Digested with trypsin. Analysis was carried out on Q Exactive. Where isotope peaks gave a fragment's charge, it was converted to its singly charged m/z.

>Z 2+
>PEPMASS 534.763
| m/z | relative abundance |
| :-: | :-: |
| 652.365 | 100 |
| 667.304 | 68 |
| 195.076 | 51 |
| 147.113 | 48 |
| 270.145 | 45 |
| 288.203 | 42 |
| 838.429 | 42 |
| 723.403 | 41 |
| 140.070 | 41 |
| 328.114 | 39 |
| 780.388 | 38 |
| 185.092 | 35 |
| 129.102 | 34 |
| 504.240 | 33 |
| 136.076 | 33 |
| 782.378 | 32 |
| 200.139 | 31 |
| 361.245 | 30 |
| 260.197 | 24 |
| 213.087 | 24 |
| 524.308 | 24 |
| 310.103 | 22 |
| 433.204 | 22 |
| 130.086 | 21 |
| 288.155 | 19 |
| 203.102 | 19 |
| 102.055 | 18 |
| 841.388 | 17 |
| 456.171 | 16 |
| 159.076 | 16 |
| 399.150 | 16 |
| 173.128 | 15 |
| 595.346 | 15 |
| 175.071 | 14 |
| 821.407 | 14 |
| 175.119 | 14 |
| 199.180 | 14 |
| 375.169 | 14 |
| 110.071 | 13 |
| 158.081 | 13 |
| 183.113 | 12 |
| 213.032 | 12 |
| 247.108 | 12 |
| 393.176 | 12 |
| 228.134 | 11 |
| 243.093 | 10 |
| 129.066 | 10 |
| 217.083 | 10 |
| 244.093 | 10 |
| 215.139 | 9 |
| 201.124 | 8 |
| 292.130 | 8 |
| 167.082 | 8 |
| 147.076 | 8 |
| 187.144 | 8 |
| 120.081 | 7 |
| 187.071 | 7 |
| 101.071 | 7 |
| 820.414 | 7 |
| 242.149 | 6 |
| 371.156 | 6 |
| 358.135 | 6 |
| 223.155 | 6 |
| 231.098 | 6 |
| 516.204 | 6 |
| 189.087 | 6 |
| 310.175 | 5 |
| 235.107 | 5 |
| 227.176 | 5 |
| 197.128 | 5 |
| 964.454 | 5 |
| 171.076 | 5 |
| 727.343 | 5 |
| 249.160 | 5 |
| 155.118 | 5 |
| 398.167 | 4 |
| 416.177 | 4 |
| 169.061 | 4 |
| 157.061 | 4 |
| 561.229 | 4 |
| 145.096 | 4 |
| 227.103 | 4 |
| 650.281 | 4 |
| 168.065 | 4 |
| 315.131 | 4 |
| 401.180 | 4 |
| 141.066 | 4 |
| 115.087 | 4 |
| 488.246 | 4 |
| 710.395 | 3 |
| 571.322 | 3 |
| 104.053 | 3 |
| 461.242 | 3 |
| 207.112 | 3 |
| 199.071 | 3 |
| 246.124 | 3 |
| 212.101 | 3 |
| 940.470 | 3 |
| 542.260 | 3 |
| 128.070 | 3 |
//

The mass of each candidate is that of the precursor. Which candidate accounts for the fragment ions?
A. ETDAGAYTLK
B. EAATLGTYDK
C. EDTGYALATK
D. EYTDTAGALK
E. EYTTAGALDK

ETDAGAYTLK, option A. Ion types: b and y; matched: 9 for A, 1 for B, 2 for C, 2 for D and 1 for E.

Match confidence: 99%
Assigned peaks:
  147.11 y1
  260.20 y2
  361.25 y3
  524.31 y4
  595.35 y5
  652.37 y6
  723.40 y7
  838.43 y8
  231.10 b2
  129.10 y1-H2O
  130.09 y1-NH3
  820.41 y8-H2O
  821.41 y8-NH3
  461.24 y9-H2O^2
  213.09 b2-H2O
  328.11 b3-H2O
  399.15 b4-H2O
  456.17 b5-H2O
  102.06 a1
  203.10 a2
  244.09 int(DAG)
  292.13 int(GAY)
  315.13 int(DAGA)
  393.18 int(GAYT)
  136.08 immonium Y